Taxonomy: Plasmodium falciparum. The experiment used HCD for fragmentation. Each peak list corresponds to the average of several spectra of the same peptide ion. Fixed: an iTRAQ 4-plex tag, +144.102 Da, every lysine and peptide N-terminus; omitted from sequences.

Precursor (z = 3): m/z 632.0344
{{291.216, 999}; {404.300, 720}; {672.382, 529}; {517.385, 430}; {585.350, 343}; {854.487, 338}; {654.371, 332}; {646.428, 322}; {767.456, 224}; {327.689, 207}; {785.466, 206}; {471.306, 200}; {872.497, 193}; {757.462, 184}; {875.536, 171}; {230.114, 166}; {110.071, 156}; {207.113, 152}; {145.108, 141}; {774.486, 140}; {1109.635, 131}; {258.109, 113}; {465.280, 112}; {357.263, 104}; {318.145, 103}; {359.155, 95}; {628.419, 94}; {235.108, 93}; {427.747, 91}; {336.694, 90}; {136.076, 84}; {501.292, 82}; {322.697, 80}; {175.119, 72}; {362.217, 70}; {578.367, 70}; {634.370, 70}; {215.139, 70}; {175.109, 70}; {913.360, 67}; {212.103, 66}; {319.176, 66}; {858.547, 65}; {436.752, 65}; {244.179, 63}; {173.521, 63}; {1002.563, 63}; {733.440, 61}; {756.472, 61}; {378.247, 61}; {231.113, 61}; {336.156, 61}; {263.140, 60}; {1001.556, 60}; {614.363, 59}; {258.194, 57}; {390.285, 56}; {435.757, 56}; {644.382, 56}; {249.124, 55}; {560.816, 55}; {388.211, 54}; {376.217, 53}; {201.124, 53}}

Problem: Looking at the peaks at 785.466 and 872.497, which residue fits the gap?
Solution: A residue mass of 87.032, that of serine (S), matches the observed gap of 87.031.

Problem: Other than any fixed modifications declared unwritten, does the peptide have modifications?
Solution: No modifications to list.

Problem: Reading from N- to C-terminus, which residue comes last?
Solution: K, that is, lysine.

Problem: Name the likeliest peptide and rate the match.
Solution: VLNNSISFTQELIK
Chance of being right: 99%

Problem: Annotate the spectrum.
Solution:
mz,ion
291.216,y1
404.300,y2
517.385,y3
646.428,y4
774.486,y5
875.536,y6
1109.635,y8
244.179,b1
357.263,b2
471.306,b3
585.350,b4
672.382,b5
785.466,b6
872.497,b7
628.419,y4-H2O
756.472,y5-H2O
757.462,y5-NH3
654.371,b5-H2O
767.456,b6-H2O
854.487,b7-H2O
1001.556,b8-H2O
644.382,a5
201.124,int. SI
207.113,int. SF-CO
212.103,int. TQ-H2O
230.114,int. TQ
231.113,int. FT-H2O
235.108,int. SF
249.124,int. FT
258.109,int. QE
318.145,int. SFT-H2O
336.156,int. SFT
359.155,int. TQE
145.108,cleaved tag
1002.563,b8-H2O M+1

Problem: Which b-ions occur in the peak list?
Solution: b1, b2, b3, b4, b5, b6 and b7.

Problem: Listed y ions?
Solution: y1, y2, y3, y4, y5, y6 and y8.